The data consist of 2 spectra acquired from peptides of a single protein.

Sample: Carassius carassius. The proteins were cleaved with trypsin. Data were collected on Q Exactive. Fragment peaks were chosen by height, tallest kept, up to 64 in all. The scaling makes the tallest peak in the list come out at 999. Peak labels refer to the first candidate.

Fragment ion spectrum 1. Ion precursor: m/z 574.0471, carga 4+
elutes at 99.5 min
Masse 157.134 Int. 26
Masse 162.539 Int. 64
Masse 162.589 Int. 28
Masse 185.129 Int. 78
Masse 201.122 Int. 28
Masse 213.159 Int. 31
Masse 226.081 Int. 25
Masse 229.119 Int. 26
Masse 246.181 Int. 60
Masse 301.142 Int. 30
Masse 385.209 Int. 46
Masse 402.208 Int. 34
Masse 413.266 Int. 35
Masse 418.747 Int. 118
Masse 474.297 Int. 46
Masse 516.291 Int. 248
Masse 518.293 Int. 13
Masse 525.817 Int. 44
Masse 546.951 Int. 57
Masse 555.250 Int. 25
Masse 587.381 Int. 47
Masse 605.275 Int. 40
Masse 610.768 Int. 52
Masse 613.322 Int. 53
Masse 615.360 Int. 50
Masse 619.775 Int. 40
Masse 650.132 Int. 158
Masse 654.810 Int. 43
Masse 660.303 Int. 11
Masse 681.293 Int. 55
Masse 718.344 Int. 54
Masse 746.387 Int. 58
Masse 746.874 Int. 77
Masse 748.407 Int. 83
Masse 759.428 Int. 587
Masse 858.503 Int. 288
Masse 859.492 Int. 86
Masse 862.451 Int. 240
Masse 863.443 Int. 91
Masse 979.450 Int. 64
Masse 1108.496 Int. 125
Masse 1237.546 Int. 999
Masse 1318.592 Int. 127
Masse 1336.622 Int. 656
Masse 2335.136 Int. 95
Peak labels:
246.181 y(2)+
474.297 y(4)+
587.381 y(5)+
759.428 y(7)+
858.503 y(8)+
681.293 b(6)+
979.450 b(9)+
1108.496 b(10)+
1237.546 b(11)+
1336.622 b(12)+
718.344 b(13)++
610.768 b(11)-NH3++
1318.592 b(12)-H2O+
660.303 b(12)-NH3++
201.122 int. EV-CO
213.159 int. LV
229.119 int. EV
385.209 int. VGDL
Peptide: DGEKNHINAEEVVVGDLVEVK, confident, 99%

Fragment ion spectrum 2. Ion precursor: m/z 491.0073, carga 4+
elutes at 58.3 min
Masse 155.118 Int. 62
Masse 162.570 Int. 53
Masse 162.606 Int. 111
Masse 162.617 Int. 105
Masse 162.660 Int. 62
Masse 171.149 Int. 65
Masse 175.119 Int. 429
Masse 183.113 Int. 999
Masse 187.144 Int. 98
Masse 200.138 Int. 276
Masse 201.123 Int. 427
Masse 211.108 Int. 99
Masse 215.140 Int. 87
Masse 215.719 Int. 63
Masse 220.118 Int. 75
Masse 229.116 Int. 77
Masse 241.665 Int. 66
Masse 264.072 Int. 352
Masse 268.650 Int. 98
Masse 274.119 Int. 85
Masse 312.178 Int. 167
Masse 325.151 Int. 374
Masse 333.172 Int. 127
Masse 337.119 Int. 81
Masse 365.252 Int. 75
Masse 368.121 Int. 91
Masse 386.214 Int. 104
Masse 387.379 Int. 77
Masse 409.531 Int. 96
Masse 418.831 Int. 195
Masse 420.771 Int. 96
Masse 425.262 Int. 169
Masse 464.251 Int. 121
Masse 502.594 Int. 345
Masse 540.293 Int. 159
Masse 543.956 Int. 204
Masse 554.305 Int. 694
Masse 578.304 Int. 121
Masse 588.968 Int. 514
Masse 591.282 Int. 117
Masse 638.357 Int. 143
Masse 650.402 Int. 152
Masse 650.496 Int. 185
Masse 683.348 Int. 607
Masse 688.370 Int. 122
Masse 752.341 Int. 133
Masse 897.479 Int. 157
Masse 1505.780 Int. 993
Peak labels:
175.119 y(1)+
312.178 y(2)+
425.262 y(3)+
554.305 y(4)+
683.348 y(5)+
897.479 y(7)+
638.357 y(10)++
464.251 y(11)+++
1505.780 y(12)+
502.594 y(12)+++
540.293 y(13)+++
578.304 y(14)+++
229.116 b(2)+
268.650 y(4)-H2O++
333.172 y(5)-H2O++
211.108 b(2)-H2O+
325.151 b(3)-H2O+
201.123 a(2)+
187.144 int. LT-CO
215.140 int. LT
368.121 int. DDH
Peptide: EVNLDDHKLTLEELHR, confident, 99%

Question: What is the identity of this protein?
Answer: Sodium/potassium-transporting ATPase subunit alpha (atp1a1b, A0A6P6KQ07, Carassius auratus).

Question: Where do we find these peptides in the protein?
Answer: EVNLDDHKLTLEELHR (39-54), DGEKNHINAEEVVVGDLVEVK (175-195).

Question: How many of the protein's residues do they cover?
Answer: Covered: 37 of 1025 residues = 4%.